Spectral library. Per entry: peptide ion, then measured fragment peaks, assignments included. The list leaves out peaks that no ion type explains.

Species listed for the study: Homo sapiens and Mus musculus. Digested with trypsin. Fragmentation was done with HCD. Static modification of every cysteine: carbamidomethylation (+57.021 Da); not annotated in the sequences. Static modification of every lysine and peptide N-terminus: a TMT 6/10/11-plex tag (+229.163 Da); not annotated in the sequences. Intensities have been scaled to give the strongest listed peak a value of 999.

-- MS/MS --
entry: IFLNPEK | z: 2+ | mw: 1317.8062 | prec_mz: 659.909
Peak, peak_mz, I, Annotation
1, 976.58, 265, y6
2, 829.50, 130, y5
3, 717.45, 308, b4
4, 716.41, 203, y4
5, 699.39, 44, y4-NH3
6, 689.45, 38, a4
7, 651.40, 107, precursor-NH3²⁺
8, 650.91, 37, precursor-H2O²⁺
9, 603.40, 234, b3
10, 602.37, 491, y3
11, 575.41, 39, a3
12, 505.32, 43, y2
13, 490.32, 284, b2
14, 462.33, 50, a2
15, 376.28, 423, y1
16, 343.25, 541, b1
17, 315.26, 362, a1
18, 230.17, 999, tag ion
Certainty: confident

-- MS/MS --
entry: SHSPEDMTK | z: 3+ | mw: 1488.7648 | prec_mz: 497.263
Peak, peak_mz, I, Annotation
1, 949.48, 97, y6
2, 882.41, 81, b6
3, 852.43, 238, y5
4, 834.42, 131, y5-H2O
5, 723.39, 613, y4
6, 608.36, 497, y3
7, 541.29, 814, b3
8, 523.28, 231, b3-H2O
9, 513.30, 268, a3
10, 477.32, 999, y2
11, 475.25, 89, y6²⁺
12, 466.24, 62, y6-H2O²⁺
13, 454.26, 648, b2
14, 441.71, 517, b6²⁺
15, 436.25, 106, b2-H2O
16, 432.71, 293, b6-H2O²⁺
17, 429.16, 57, internal SPED
18, 426.27, 235, a2
19, 384.20, 115, b5²⁺
20, 376.27, 899, y1
21, 375.19, 75, b5-H2O²⁺
22, 342.13, 466, internal PED
23, 319.68, 137, b4²⁺
24, 317.20, 319, b1
25, 271.15, 241, b3²⁺
26, 262.14, 105, b3-H2O²⁺
27, 230.17, 661, tag ion
28, 227.63, 276, b2²⁺
29, 227.10, 195, internal PE
30, 199.11, 245, internal PE-CO
31, 185.09, 65, internal SP
32, 110.07, 285, immonium H
Certainty: confident

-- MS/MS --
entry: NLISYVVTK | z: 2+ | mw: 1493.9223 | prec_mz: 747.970
Peak, peak_mz, I, Annotation
1, 1038.65, 59, y7
2, 1018.62, 64, b7
3, 925.56, 179, y6
4, 919.55, 79, b6
5, 838.52, 91, y5
6, 820.47, 86, b5
7, 739.46, 86, precursor-NH3²⁺
8, 675.46, 132, y4
9, 657.42, 163, b4
10, 576.39, 220, y3
11, 570.38, 240, b3
12, 477.32, 202, y2
13, 457.30, 392, b2
14, 429.30, 232, a2
15, 376.28, 373, y1
16, 344.21, 373, b1
17, 316.22, 51, a1
18, 230.17, 999, tag ion
19, 136.08, 37, immonium Y
Certainty: confident